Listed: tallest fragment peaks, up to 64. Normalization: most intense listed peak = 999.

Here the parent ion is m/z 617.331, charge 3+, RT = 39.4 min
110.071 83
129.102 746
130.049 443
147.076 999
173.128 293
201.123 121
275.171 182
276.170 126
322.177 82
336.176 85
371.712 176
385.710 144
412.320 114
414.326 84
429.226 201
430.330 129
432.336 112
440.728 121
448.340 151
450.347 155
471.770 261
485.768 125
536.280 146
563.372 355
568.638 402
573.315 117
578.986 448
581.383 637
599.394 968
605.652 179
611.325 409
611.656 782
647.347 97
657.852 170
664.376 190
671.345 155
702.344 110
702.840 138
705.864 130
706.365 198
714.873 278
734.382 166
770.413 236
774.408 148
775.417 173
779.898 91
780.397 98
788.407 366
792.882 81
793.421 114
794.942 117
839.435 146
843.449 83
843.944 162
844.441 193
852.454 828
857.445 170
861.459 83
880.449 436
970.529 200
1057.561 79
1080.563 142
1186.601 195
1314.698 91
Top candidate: DGKDRVVSLSEKNFKQ [99%]
Monoisotopic mass: 1848.9694 Da
Explained intensity: 63%
Bond coverage: 12 of 15
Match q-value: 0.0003
What each peak is:
110.071 83 unknown
129.102 746 unknown
130.049 443 y1-NH3
147.076 999 y1
173.128 293 internal SL-CO
201.123 121 internal SL
275.171 182 y2
276.170 126 internal FK
322.177 82 unknown
336.176 85 b6++
371.712 176 unknown
385.710 144 b7++
412.320 114 unknown
414.326 84 unknown
429.226 201 b8++
430.330 129 unknown
432.336 112 unknown
440.728 121 y7++
448.340 151 unknown
450.347 155 unknown
471.770 261 unknown
485.768 125 b9++
536.280 146 y4
563.372 355 unknown
568.638 402 unknown
573.315 117 unknown
578.986 448 y15+++
581.383 637 unknown
599.394 968 unknown
605.652 179 unknown
611.325 409 p-H2O+++
611.656 782 p-NH3+++
647.347 97 y5-NH3
657.852 170 b12++
664.376 190 y5
671.345 155 b6
702.344 110 unknown
702.840 138 unknown
705.864 130 b13-H2O++
706.365 198 b13-NH3++
714.873 278 b13++
734.382 166 unknown
770.413 236 b7
774.408 148 unknown
775.417 173 y13++
779.898 91 b14-NH3++
780.397 98 b14-NH3++ isotope
788.407 366 b14++
792.882 81 unknown
793.421 114 y6
794.942 117 unknown
839.435 146 b8-H2O
843.449 83 b15-H2O++
843.944 162 b15-NH3++
844.441 193 b15-NH3++ isotope
852.454 828 b15++
857.445 170 b8
861.459 83 unknown
880.449 436 y7
970.529 200 b9
1057.561 79 b10
1080.563 142 y9
1186.601 195 b11
1314.698 91 b12

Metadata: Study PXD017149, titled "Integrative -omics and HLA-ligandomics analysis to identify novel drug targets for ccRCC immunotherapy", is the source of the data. The sample originates from Homo sapiens. Measurement was carried out with no protease digestion. Spectra from LTQ Orbitrap, fragmentation method HCD.